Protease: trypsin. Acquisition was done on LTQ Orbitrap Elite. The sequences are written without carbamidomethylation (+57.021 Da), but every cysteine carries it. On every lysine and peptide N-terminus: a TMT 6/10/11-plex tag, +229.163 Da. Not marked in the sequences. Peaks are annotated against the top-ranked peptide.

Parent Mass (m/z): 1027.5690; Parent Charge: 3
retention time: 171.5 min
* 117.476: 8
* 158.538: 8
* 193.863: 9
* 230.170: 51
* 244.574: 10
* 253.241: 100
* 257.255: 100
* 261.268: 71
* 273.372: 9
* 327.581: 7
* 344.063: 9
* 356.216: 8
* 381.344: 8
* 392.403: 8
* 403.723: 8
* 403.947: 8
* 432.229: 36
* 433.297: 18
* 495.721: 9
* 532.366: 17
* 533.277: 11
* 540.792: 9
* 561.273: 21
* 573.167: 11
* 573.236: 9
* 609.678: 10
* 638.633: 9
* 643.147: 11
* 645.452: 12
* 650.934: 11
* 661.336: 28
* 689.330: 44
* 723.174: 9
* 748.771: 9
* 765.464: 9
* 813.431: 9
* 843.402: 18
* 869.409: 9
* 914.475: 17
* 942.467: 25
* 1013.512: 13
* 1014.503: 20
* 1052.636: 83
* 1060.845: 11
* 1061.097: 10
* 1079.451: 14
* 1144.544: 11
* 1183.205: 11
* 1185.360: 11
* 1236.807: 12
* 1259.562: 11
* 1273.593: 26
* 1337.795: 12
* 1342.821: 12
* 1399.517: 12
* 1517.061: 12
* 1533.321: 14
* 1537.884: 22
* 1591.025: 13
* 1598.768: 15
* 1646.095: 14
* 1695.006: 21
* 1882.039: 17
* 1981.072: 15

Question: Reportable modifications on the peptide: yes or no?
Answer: No, there is none to report.

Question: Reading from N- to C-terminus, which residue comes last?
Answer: The residue is lysine (K).

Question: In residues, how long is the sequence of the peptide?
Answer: 22 residues in total.

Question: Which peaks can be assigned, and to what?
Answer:
230.170 whole tag
432.229 b2
433.297 y2
532.366 y3
533.277 a3
561.273 b3
645.452 y4
661.336 a4
689.330 b4
843.402 b6
914.475 a7
942.467 b7
1013.512 b8
1052.636 y7
1144.544 b9
1273.593 b10
1695.006 y11

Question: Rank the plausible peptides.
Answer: SDEQPGVAMELPTSKPFYLVGK [high]

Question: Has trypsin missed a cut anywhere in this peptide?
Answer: No.

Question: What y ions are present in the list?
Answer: y2, y3, y4, y7 and y11.

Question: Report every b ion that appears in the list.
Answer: b2, b3, b4, b6, b7, b8, b9 and b10.

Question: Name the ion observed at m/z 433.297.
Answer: The signal at m/z 433.297 is annotated y2: the last 2 residues (GK), charge 1+.